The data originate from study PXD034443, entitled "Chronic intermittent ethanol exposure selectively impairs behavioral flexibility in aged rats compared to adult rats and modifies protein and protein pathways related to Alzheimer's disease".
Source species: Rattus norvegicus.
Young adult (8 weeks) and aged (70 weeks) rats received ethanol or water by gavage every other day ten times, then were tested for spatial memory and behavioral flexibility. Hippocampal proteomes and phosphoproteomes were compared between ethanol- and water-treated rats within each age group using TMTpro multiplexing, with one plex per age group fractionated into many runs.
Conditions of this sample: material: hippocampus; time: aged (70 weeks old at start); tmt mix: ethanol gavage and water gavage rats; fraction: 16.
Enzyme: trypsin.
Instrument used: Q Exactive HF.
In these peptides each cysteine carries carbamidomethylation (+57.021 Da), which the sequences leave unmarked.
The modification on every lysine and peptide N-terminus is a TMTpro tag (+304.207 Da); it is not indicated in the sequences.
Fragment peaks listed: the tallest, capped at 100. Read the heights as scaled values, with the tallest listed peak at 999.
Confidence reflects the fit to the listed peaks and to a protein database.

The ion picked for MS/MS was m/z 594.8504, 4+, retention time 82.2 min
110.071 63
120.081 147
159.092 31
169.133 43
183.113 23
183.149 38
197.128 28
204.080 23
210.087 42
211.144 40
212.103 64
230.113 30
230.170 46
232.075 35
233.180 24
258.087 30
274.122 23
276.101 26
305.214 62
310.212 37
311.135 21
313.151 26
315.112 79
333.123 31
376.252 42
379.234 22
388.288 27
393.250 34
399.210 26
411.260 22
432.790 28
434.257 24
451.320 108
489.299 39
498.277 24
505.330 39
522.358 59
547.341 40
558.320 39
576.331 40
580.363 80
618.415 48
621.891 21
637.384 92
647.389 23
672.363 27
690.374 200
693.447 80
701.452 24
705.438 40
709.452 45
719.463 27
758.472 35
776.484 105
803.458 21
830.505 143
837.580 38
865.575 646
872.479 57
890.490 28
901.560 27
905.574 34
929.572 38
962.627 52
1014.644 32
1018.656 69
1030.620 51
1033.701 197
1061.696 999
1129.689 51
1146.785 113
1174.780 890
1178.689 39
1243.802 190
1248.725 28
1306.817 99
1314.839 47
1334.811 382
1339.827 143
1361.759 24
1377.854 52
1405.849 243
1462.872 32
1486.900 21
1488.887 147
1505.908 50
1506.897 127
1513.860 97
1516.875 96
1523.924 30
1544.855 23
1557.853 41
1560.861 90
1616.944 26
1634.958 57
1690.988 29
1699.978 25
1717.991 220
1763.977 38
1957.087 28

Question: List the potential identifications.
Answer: PSSNISFPLVTVHLEK [0.99]

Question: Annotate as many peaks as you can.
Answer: 110.071 [Imm-H], 120.081 [Imm-F], 305.214 [cleaved tag], 451.320 [y1], 489.299 [b2], 558.320 [b3-H2O], 576.331 [b3], 580.363 [y2], 621.891 [y8++], 672.363 [b4-H2O], 690.374 [b4], 693.447 [y3], 803.458 [b5], 830.505 [y4], 872.479 [b6-H2O], 890.490 [b6], 929.572 [y5], 1030.620 [y6], 1129.689 [y7], 1339.827 [y9], 1486.900 [y10]

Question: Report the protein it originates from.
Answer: Leucine-rich PPR motif-containing protein, mitochondrial (Lrpprc, Q5SGE0), residues 819 to 834.